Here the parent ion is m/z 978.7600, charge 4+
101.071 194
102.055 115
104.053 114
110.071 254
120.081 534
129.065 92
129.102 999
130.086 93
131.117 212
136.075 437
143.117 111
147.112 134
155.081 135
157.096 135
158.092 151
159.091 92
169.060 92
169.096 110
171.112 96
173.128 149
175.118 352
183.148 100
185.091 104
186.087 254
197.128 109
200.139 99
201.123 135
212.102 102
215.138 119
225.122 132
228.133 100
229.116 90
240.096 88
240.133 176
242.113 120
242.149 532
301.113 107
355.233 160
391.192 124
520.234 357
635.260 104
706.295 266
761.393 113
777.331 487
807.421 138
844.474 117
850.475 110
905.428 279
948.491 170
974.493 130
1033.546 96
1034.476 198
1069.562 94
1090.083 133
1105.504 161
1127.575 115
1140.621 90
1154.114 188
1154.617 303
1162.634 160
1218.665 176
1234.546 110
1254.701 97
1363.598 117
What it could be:
1. IQLVEEELDRAQERLATALQKLEEAEKAADESER at M+1 - 90%
Modified residues: none | Calculated mass: 3909.9920 Da | Residues the ladder does not order: I1-Q2, V4-A18, K21-L22, S32-E33
Peak assignments:
101.071 194 Q immonium
102.055 115 E immonium
104.053 114 n/a
110.071 254 n/a
120.081 534 n/a
129.065 92 n/a
129.102 999 n/a
130.086 93 n/a
131.117 212 n/a
136.075 437 n/a
143.117 111 n/a
147.112 134 n/a
155.081 135 n/a
157.096 135 n/a
158.092 151 y1-17
159.091 92 n/a
169.060 92 n/a
169.096 110 n/a
171.112 96 n/a
173.128 149 n/a
175.118 352 y1
183.148 100 n/a
185.091 104 n/a
186.087 254 n/a
197.128 109 n/a
200.139 99 n/a
201.123 135 n/a
212.102 102 n/a
215.138 119 n/a
225.122 132 b2-17
228.133 100 n/a
229.116 90 n/a
240.096 88 n/a
240.133 176 n/a
242.113 120 n/a
242.149 532 b2
301.113 107 n/a
355.233 160 b3
391.192 124 y3
520.234 357 y4
635.260 104 y5
706.295 266 y6
761.393 113 n/a
777.331 487 y7
807.421 138 n/a
844.474 117 n/a
850.475 110 n/a
905.428 279 y8
948.491 170 n/a
974.493 130 n/a
1033.546 96 b18^2
1034.476 198 y9
1069.562 94 n/a
1090.083 133 b19^2
1105.504 161 y10
1127.575 115 n/a
1140.621 90 n/a
1154.114 188 b20^2
1154.617 303 b20^2 13C
1162.634 160 n/a
1218.665 176 n/a
1234.546 110 y11
1254.701 97 n/a
1363.598 117 y12

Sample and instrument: Sample source (organism): Homo sapiens. Sample details: material: peripheral blood mononuclear cells; treatment: untreated control; extract: nuclear proteins; method: Q Exactive LC-MS/MS. The protease here was trypsin. The experiment used HCD for fragmentation.